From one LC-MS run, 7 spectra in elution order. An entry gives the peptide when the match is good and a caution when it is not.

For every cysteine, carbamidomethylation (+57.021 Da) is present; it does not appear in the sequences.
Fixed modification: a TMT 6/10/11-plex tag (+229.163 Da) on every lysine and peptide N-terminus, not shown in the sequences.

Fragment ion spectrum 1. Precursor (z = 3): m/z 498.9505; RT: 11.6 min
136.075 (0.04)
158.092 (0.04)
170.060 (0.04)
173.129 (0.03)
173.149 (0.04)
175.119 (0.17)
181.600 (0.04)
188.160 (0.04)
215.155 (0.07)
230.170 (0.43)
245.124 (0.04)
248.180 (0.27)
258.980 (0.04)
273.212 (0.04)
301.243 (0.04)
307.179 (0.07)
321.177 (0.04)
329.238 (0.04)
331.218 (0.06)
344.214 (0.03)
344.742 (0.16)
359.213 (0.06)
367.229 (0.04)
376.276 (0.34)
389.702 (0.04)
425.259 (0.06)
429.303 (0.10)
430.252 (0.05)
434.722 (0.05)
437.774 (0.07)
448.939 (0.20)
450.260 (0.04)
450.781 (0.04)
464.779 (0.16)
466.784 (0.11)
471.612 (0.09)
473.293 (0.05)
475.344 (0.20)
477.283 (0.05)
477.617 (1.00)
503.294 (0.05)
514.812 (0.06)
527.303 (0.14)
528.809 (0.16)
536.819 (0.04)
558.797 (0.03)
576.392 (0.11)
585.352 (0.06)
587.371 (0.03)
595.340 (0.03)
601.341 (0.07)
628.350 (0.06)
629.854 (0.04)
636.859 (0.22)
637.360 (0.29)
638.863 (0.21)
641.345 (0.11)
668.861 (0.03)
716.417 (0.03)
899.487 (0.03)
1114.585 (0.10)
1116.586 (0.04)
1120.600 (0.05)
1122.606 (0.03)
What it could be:
1. EKM(+15.99)EQLSR (0.60)
Labelled peaks:
136.075 (0.04) [?]
158.092 (0.04) [y1-NH3]
170.060 (0.04) [?]
173.129 (0.03) [?]
173.149 (0.04) [?]
175.119 (0.17) [y1]
181.600 (0.04) [?]
188.160 (0.04) [?]
215.155 (0.07) [?]
230.170 (0.43) [whole tag]
245.124 (0.04) [y2-NH3]
248.180 (0.27) [?]
258.980 (0.04) [?]
273.212 (0.04) [?]
301.243 (0.04) [?]
307.179 (0.07) [?]
321.177 (0.04) [?]
329.238 (0.04) [?]
331.218 (0.06) [a1]
344.214 (0.03) [?]
344.742 (0.16) [?]
359.213 (0.06) [b1]
367.229 (0.04) [?]
376.276 (0.34) [?]
389.702 (0.04) [?]
425.259 (0.06) [?]
429.303 (0.10) [?]
430.252 (0.05) [?]
434.722 (0.05) [?]
437.774 (0.07) [?]
448.939 (0.20) [?]
450.260 (0.04) [?]
450.781 (0.04) [?]
464.779 (0.16) [?]
466.784 (0.11) [?]
471.612 (0.09) [?]
473.293 (0.05) [?]
475.344 (0.20) [?]
477.283 (0.05) [?]
477.617 (1.00) [p-CH4SO^3]
503.294 (0.05) [y4]
514.812 (0.06) [?]
527.303 (0.14) [?]
528.809 (0.16) [?]
536.819 (0.04) [?]
558.797 (0.03) [?]
576.392 (0.11) [?]
585.352 (0.06) [?]
587.371 (0.03) [?]
595.340 (0.03) [?]
601.341 (0.07) [?]
628.350 (0.06) [?]
629.854 (0.04) [?]
636.859 (0.22) [?]
637.360 (0.29) [?]
638.863 (0.21) [?]
641.345 (0.11) [?]
668.861 (0.03) [?]
716.417 (0.03) [?]
899.487 (0.03) [?]
1114.585 (0.10) [?]
1116.586 (0.04) [?]
1120.600 (0.05) [b5]
1122.606 (0.03) [?]

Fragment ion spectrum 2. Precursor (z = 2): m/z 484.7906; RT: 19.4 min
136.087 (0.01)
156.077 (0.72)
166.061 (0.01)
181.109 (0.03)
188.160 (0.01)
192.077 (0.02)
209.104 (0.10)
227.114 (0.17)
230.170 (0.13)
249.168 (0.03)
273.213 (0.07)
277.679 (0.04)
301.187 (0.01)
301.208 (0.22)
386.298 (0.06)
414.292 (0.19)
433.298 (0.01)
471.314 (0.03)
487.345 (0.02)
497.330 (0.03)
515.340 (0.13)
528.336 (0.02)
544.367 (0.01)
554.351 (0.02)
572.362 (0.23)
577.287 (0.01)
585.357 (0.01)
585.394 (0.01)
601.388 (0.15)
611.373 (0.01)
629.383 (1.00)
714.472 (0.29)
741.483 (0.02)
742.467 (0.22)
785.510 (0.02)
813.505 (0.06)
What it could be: unknown

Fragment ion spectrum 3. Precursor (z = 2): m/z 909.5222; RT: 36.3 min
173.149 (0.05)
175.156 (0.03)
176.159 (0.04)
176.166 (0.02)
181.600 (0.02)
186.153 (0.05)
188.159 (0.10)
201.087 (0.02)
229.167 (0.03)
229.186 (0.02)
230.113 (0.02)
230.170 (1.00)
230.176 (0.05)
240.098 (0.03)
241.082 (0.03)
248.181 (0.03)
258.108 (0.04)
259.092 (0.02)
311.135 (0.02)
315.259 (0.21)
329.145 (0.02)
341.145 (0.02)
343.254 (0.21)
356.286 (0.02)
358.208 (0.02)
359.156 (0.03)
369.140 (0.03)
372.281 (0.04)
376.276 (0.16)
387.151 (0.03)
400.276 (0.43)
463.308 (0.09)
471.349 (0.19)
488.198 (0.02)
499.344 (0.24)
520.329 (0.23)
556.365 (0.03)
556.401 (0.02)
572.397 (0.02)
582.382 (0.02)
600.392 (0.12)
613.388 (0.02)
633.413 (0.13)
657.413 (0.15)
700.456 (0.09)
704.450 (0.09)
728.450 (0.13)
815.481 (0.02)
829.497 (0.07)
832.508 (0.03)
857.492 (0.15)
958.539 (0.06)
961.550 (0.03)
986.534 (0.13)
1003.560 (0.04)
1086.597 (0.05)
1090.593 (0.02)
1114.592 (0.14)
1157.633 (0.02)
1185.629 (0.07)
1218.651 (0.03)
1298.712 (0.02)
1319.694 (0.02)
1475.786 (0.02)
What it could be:
1. LGVTGAEEQALGSK (0.99)
Labelled peaks:
173.149 (0.05) [?]
175.156 (0.03) [?]
176.159 (0.04) [?]
176.166 (0.02) [?]
181.600 (0.02) [?]
186.153 (0.05) [?]
188.159 (0.10) [?]
201.087 (0.02) [internal AE]
229.167 (0.03) [?]
229.186 (0.02) [?]
230.113 (0.02) [internal TGA]
230.170 (1.00) [whole tag]
230.176 (0.05) [?]
240.098 (0.03) [internal EQ-H2O]
241.082 (0.03) [internal EE-H2O]
248.181 (0.03) [?]
258.108 (0.04) [internal EQ]
259.092 (0.02) [internal EE]
311.135 (0.02) [internal EQA-H2O]
315.259 (0.21) [a1]
329.145 (0.02) [internal EQA]
341.145 (0.02) [?]
343.254 (0.21) [b1]
356.286 (0.02) [?]
358.208 (0.02) [?]
359.156 (0.03) [internal TGAE]
369.140 (0.03) [internal EEQ-H2O]
372.281 (0.04) [a2]
376.276 (0.16) [y1]
387.151 (0.03) [internal EEQ]
400.276 (0.43) [b2]
463.308 (0.09) [y2]
471.349 (0.19) [a3]
488.198 (0.02) [?]
499.344 (0.24) [b3]
520.329 (0.23) [y3]
556.365 (0.03) [?]
556.401 (0.02) [?]
572.397 (0.02) [a4]
582.382 (0.02) [b4-H2O]
600.392 (0.12) [b4]
613.388 (0.02) [?]
633.413 (0.13) [y4]
657.413 (0.15) [b5]
700.456 (0.09) [a6]
704.450 (0.09) [y5]
728.450 (0.13) [b6]
815.481 (0.02) [y6-NH3]
829.497 (0.07) [a7]
832.508 (0.03) [y6]
857.492 (0.15) [b7]
958.539 (0.06) [a8]
961.550 (0.03) [y7]
986.534 (0.13) [b8]
1003.560 (0.04) [?]
1086.597 (0.05) [a9]
1090.593 (0.02) [y8]
1114.592 (0.14) [b9]
1157.633 (0.02) [a10]
1185.629 (0.07) [b10]
1218.651 (0.03) [y10]
1298.712 (0.02) [b11]
1319.694 (0.02) [y11]
1475.786 (0.02) [y13]

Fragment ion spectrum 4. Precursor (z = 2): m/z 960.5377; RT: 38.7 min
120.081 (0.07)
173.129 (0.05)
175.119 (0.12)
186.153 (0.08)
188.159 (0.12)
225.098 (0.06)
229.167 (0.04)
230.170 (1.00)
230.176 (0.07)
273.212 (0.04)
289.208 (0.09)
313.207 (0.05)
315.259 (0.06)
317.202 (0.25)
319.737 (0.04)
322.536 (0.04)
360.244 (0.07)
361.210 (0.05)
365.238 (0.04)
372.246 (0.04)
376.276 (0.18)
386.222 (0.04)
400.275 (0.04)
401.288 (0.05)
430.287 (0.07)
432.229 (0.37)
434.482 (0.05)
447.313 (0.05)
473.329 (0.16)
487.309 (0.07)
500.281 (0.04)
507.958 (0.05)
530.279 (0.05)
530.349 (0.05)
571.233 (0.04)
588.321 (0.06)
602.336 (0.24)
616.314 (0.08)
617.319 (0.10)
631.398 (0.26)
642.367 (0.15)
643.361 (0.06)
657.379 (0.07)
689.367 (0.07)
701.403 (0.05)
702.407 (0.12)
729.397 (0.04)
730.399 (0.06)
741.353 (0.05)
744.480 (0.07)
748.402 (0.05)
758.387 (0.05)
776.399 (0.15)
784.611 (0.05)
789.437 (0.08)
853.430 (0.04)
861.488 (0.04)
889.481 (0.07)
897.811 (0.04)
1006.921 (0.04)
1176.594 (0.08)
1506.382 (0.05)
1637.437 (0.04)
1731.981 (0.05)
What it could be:
1. SLGDSSLATDLPSAK (0.99)
Labelled peaks:
120.081 (0.07) [?]
173.129 (0.05) [?]
175.119 (0.12) [?]
186.153 (0.08) [?]
188.159 (0.12) [?]
225.098 (0.06) [?]
229.167 (0.04) [?]
230.170 (1.00) [whole tag]
230.176 (0.07) [?]
273.212 (0.04) [?]
289.208 (0.09) [a1]
313.207 (0.05) [?]
315.259 (0.06) [?]
317.202 (0.25) [b1]
319.737 (0.04) [?]
322.536 (0.04) [?]
360.244 (0.07) [?]
361.210 (0.05) [?]
365.238 (0.04) [?]
372.246 (0.04) [?]
376.276 (0.18) [y1]
386.222 (0.04) [?]
400.275 (0.04) [?]
401.288 (0.05) [?]
430.287 (0.07) [b2]
432.229 (0.37) [?]
434.482 (0.05) [?]
447.313 (0.05) [y2]
473.329 (0.16) [?]
487.309 (0.07) [b3]
500.281 (0.04) [?]
507.958 (0.05) [?]
530.279 (0.05) [?]
530.349 (0.05) [?]
571.233 (0.04) [?]
588.321 (0.06) [?]
602.336 (0.24) [b4]
616.314 (0.08) [?]
617.319 (0.10) [?]
631.398 (0.26) [y4]
642.367 (0.15) [?]
643.361 (0.06) [?]
657.379 (0.07) [?]
689.367 (0.07) [b5]
701.403 (0.05) [?]
702.407 (0.12) [?]
729.397 (0.04) [?]
730.399 (0.06) [?]
741.353 (0.05) [?]
744.480 (0.07) [y5]
748.402 (0.05) [a6]
758.387 (0.05) [b6-H2O]
776.399 (0.15) [b6]
784.611 (0.05) [?]
789.437 (0.08) [?]
853.430 (0.04) [?]
861.488 (0.04) [a7]
889.481 (0.07) [b7]
897.811 (0.04) [?]
1006.921 (0.04) [?]
1176.594 (0.08) [b10]
1506.382 (0.05) [?]
1637.437 (0.04) [?]
1731.981 (0.05) [?]

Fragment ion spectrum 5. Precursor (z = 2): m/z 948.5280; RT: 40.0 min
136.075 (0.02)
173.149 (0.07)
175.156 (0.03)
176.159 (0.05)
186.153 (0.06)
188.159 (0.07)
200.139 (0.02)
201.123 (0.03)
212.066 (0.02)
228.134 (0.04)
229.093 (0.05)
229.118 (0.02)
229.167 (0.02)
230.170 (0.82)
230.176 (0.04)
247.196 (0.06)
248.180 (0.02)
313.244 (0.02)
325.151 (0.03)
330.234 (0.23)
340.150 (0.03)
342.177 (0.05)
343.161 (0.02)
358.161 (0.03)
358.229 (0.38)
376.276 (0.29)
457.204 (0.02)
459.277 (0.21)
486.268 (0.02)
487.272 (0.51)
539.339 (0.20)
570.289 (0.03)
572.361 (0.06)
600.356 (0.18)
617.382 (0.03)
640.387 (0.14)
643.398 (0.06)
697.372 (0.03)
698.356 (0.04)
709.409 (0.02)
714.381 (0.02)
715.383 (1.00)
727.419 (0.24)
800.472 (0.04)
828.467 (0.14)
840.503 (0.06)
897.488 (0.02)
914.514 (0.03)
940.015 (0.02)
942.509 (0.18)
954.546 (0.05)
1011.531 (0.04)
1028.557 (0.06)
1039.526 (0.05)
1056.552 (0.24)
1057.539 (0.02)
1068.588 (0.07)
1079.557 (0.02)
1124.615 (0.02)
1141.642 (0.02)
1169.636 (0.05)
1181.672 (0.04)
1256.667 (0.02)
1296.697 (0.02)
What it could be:
1. QELDINNISTYK (0.99)
Labelled peaks:
136.075 (0.02) [Y immonium]
173.149 (0.07) [?]
175.156 (0.03) [?]
176.159 (0.05) [?]
186.153 (0.06) [?]
188.159 (0.07) [?]
200.139 (0.02) [internal IN-CO]
201.123 (0.03) [internal IS]
212.066 (0.02) [?]
228.134 (0.04) [internal IN]
229.093 (0.05) [internal NN]
229.118 (0.02) [internal LD]
229.167 (0.02) [?]
230.170 (0.82) [whole tag]
230.176 (0.04) [?]
247.196 (0.06) [?]
248.180 (0.02) [?]
313.244 (0.02) [?]
325.151 (0.03) [?]
330.234 (0.23) [a1]
340.150 (0.03) [internal ELD-H2O]
342.177 (0.05) [internal INN]
343.161 (0.02) [internal DIN]
358.161 (0.03) [internal ELD]
358.229 (0.38) [b1]
376.276 (0.29) [y1]
457.204 (0.02) [internal DINN]
459.277 (0.21) [a2]
486.268 (0.02) [?]
487.272 (0.51) [b2]
539.339 (0.20) [y2]
570.289 (0.03) [?]
572.361 (0.06) [a3]
600.356 (0.18) [b3]
617.382 (0.03) [?]
640.387 (0.14) [y3]
643.398 (0.06) [?]
697.372 (0.03) [b4-H2O]
698.356 (0.04) [b4-NH3]
709.409 (0.02) [y4-H2O]
714.381 (0.02) [?]
715.383 (1.00) [b4]
727.419 (0.24) [y4]
800.472 (0.04) [a5]
828.467 (0.14) [b5]
840.503 (0.06) [y5]
897.488 (0.02) [?]
914.514 (0.03) [a6]
940.015 (0.02) [p-NH3^2]
942.509 (0.18) [b6]
954.546 (0.05) [y6]
1011.531 (0.04) [?]
1028.557 (0.06) [a7]
1039.526 (0.05) [b7-NH3]
1056.552 (0.24) [b7]
1057.539 (0.02) [?]
1068.588 (0.07) [y7]
1079.557 (0.02) [?]
1124.615 (0.02) [?]
1141.642 (0.02) [a8]
1169.636 (0.05) [b8]
1181.672 (0.04) [y8]
1256.667 (0.02) [b9]
1296.697 (0.02) [y9]

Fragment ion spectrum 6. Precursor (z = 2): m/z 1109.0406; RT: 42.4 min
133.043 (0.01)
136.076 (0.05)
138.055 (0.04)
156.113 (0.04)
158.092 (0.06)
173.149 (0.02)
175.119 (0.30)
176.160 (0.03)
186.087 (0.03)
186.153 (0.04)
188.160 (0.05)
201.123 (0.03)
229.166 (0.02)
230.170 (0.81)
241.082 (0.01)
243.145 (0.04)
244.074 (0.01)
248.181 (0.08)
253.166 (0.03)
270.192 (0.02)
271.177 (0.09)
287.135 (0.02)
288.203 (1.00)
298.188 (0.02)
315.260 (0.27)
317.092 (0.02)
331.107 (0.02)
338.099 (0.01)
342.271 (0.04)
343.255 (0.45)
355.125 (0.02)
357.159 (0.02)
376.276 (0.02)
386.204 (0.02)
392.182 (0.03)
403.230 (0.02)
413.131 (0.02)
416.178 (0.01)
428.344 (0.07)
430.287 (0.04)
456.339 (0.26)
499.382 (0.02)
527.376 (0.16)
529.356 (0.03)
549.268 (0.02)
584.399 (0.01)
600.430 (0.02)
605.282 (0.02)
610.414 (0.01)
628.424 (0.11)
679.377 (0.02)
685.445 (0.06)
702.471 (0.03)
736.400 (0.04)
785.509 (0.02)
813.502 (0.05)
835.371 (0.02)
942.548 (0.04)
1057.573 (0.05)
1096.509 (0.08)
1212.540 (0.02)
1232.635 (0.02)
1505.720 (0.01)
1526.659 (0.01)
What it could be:
1. LLATGQEDSSCM(+15.99)LYDIR (0.99)
Labelled peaks:
133.043 (0.01) [C(cam) immonium]
136.076 (0.05) [Y immonium]
138.055 (0.04) [?]
156.113 (0.04) [?]
158.092 (0.06) [y1-NH3]
173.149 (0.02) [?]
175.119 (0.30) [y1]
176.160 (0.03) [?]
186.087 (0.03) [internal GQ]
186.153 (0.04) [?]
188.160 (0.05) [?]
201.123 (0.03) [?]
229.166 (0.02) [?]
230.170 (0.81) [whole tag]
241.082 (0.01) [?]
243.145 (0.04) [?]
244.074 (0.01) [?]
248.181 (0.08) [?]
253.166 (0.03) [?]
270.192 (0.02) [y2-H2O]
271.177 (0.09) [y2-NH3]
287.135 (0.02) [internal TGQ]
288.203 (1.00) [y2]
298.188 (0.02) [?]
315.260 (0.27) [a1]
317.092 (0.02) [?]
331.107 (0.02) [?]
338.099 (0.01) [?]
342.271 (0.04) [?]
343.255 (0.45) [b1]
355.125 (0.02) [?]
357.159 (0.02) [?]
376.276 (0.02) [?]
386.204 (0.02) [y3-NH3]
392.182 (0.03) [internal LYD]
403.230 (0.02) [y3]
413.131 (0.02) [?]
416.178 (0.01) [internal TGQE]
428.344 (0.07) [a2]
430.287 (0.04) [?]
456.339 (0.26) [b2]
499.382 (0.02) [a3]
527.376 (0.16) [b3]
529.356 (0.03) [?]
549.268 (0.02) [y4-NH3]
584.399 (0.01) [?]
600.430 (0.02) [a4]
605.282 (0.02) [?]
610.414 (0.01) [b4-H2O]
628.424 (0.11) [b4]
679.377 (0.02) [y5]
685.445 (0.06) [b5]
702.471 (0.03) [?]
736.400 (0.04) [?]
785.509 (0.02) [a6]
813.502 (0.05) [b6]
835.371 (0.02) [?]
942.548 (0.04) [b7]
1057.573 (0.05) [b8]
1096.509 (0.08) [y9-CH4SO]
1212.540 (0.02) [?]
1232.635 (0.02) [?]
1505.720 (0.01) [?]
1526.659 (0.01) [?]

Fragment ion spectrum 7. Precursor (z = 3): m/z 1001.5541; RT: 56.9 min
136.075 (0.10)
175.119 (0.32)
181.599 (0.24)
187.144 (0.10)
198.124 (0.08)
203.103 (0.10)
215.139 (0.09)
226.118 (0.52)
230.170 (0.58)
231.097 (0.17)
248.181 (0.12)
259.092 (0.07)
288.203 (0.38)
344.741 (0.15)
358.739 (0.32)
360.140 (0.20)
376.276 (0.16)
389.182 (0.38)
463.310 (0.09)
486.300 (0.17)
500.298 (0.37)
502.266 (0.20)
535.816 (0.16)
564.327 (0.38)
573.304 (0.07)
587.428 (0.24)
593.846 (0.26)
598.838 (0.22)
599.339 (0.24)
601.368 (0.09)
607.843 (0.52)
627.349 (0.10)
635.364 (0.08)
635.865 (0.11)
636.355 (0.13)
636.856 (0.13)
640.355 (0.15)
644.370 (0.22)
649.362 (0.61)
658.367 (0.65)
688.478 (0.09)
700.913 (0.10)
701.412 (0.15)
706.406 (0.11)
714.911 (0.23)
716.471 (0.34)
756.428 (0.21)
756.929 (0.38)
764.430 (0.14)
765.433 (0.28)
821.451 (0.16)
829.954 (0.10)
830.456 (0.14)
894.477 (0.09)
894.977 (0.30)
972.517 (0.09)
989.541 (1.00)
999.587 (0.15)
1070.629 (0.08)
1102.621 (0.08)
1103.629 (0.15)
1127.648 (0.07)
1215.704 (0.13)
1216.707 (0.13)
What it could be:
1. KEPGEAGSTITEELIPQYLAELR (0.99)
Labelled peaks:
136.075 (0.10) [Y immonium]
175.119 (0.32) [y1]
181.599 (0.24) [?]
187.144 (0.10) [internal TI-CO]
198.124 (0.08) [internal PQ-CO]
203.103 (0.10) [internal TE-CO]
215.139 (0.09) [internal TI]
226.118 (0.52) [internal PQ]
230.170 (0.58) [whole tag]
231.097 (0.17) [internal TE]
248.181 (0.12) [?]
259.092 (0.07) [internal EE]
288.203 (0.38) [y2]
344.741 (0.15) [?]
358.739 (0.32) [b2^2]
360.140 (0.20) [internal TEE]
376.276 (0.16) [?]
389.182 (0.38) [internal PQY]
463.310 (0.09) [?]
486.300 (0.17) [?]
500.298 (0.37) [b5^2]
502.266 (0.20) [internal IPQY]
535.816 (0.16) [b6^2]
564.327 (0.38) [b7^2]
573.304 (0.07) [internal PQYLA]
587.428 (0.24) [b1]
593.846 (0.26) [?]
598.838 (0.22) [b8-H2O^2]
599.339 (0.24) [b8-H2O^2 M+1]
601.368 (0.09) [y5]
607.843 (0.52) [b8^2]
627.349 (0.10) [?]
635.364 (0.08) [?]
635.865 (0.11) [?]
636.355 (0.13) [?]
636.856 (0.13) [?]
640.355 (0.15) [?]
644.370 (0.22) [?]
649.362 (0.61) [b9-H2O^2]
658.367 (0.65) [b9^2]
688.478 (0.09) [a2]
700.913 (0.10) [?]
701.412 (0.15) [?]
706.406 (0.11) [?]
714.911 (0.23) [b10^2]
716.471 (0.34) [b2]
756.428 (0.21) [b11-H2O^2]
756.929 (0.38) [?]
764.430 (0.14) [y6]
765.433 (0.28) [b11^2]
821.451 (0.16) [?]
829.954 (0.10) [b12^2]
830.456 (0.14) [b12^2 M+1]
894.477 (0.09) [b13^2]
894.977 (0.30) [?]
972.517 (0.09) [y8-NH3]
989.541 (1.00) [y8]
999.587 (0.15) [b5]
1070.629 (0.08) [b6]
1102.621 (0.08) [y9]
1103.629 (0.15) [?]
1127.648 (0.07) [b7]
1215.704 (0.13) [y10]
1216.707 (0.13) [y10 M+1]

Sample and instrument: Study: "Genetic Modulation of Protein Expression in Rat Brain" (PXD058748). Organism of origin: Rattus norvegicus. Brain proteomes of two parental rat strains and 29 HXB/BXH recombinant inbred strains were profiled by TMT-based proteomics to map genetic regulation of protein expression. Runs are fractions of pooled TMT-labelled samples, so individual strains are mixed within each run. Digested with trypsin. Spectra from Orbitrap Fusion, fragmentation method HCD.